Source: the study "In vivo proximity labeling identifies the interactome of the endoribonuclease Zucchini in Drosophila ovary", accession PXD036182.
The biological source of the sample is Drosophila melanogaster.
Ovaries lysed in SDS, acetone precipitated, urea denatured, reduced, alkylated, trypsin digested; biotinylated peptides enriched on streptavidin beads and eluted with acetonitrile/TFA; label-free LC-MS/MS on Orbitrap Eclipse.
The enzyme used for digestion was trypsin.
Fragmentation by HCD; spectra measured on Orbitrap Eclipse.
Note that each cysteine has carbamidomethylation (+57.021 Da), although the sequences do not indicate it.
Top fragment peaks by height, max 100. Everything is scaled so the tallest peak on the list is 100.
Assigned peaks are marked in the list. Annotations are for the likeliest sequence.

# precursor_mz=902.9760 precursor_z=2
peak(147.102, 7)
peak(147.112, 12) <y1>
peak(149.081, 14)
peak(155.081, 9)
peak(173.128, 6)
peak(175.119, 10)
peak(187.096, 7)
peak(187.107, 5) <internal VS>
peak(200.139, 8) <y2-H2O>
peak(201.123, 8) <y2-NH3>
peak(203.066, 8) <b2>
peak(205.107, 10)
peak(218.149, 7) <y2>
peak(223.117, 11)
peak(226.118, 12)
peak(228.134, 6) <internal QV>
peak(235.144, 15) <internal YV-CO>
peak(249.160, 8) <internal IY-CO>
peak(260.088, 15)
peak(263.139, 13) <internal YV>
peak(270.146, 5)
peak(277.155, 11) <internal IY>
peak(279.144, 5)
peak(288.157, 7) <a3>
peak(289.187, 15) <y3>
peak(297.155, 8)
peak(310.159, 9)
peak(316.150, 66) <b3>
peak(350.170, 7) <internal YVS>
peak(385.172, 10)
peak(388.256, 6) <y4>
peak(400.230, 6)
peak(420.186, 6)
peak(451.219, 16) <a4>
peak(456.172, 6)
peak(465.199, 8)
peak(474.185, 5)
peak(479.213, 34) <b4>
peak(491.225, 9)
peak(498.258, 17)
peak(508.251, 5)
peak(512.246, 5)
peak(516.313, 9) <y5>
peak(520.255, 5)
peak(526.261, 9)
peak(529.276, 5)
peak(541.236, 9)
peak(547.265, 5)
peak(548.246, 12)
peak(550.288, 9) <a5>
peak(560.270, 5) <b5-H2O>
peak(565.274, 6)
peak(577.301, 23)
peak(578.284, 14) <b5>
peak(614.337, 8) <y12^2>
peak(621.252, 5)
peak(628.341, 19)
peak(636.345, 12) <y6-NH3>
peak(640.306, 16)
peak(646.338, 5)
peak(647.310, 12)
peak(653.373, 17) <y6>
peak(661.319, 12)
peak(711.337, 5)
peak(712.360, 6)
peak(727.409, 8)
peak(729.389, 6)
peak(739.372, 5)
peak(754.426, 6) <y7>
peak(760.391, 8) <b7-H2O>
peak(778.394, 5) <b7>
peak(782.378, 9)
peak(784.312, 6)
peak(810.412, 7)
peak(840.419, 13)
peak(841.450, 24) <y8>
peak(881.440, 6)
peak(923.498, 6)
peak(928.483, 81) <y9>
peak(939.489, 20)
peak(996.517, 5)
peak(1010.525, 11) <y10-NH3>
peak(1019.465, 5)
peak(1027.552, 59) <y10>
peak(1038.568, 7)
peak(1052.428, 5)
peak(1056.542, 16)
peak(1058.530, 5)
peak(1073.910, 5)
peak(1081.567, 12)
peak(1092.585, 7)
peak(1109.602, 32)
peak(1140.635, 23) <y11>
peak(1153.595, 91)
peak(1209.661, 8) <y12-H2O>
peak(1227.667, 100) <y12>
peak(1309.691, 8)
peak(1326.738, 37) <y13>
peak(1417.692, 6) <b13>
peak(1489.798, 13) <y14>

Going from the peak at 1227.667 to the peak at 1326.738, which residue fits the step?
The match is valine (V): gap 99.071, residue mass 99.068.

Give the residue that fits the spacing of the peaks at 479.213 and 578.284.
The two peaks differ by 99.071; this matches valine (V), residue mass 99.068.

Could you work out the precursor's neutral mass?
Taking the proton mass 1.00728 off the m/z and then multiplying by 2 gives 1803.937 Da.

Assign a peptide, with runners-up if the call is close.
- SDIYVSLVSSTHQVAAK [high, 99%]

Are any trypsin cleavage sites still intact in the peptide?
No missed cleavages.

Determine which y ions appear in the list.
y1, y2, y3, y4, y5, y6, y7, y8, y9, y10, y11, y12, y13 and y14.

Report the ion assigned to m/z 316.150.
Identity of m/z 316.150: b3 - the first 3 residues (SDI), charge 1+.

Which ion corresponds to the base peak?
Peak m/z 1227.667 -> y12: the last 12 residues (SLVSSTHQVAAK), charge 1+.